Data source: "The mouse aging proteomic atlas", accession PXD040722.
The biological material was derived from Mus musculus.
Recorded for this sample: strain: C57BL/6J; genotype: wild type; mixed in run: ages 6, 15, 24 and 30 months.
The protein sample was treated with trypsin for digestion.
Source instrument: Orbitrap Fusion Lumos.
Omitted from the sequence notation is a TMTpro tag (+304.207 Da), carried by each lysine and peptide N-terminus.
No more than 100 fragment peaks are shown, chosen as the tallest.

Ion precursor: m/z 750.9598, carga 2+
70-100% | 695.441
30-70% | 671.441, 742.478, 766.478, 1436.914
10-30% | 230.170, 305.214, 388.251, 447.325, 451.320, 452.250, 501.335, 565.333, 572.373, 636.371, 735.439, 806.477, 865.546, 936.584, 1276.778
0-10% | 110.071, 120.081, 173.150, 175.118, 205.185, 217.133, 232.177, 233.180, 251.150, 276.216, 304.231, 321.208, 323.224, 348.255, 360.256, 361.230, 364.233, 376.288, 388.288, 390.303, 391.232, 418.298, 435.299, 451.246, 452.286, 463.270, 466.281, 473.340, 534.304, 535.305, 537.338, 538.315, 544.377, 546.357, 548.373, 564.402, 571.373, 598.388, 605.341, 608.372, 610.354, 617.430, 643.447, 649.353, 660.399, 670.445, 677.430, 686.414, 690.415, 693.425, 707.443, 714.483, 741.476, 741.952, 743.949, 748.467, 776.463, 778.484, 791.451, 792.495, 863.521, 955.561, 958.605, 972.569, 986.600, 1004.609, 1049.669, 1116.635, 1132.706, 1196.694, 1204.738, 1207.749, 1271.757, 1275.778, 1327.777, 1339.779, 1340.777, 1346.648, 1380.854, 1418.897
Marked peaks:
  451.320 y1
  598.388 y2
  695.441 y3
  766.478 y4
  865.546 y5
  936.584 y6
  1049.669 y7
  452.250 b1
  565.333 b2
  636.371 b3
  735.439 b4
  806.477 b5
  677.430 y3-H2O
  748.467 y4-H2O
  501.335 b2-CH4SO
  572.373 b3-CH4SO
  671.441 b4-CH4SO
  742.478 b5-CH4SO
  986.600 b7-CH4SO
  537.338 a2
  608.372 a3
  707.443 a4
  778.484 a5
  741.952 precursor-H2O^2+
  120.081 Imm-F
  305.214 intact tag
Ranked matches: {"M[Oxidation]IAVAPFK": "confident"}
Precursor error: +1.3 ppm
Protein match: Glutathione S-transferase A4 (Gsta4, P24472)
Protein positions: 105-112
Taxon: Mus musculus
Measured neutral mass: 1499.905 Da
Termini: one end was not made by the enzyme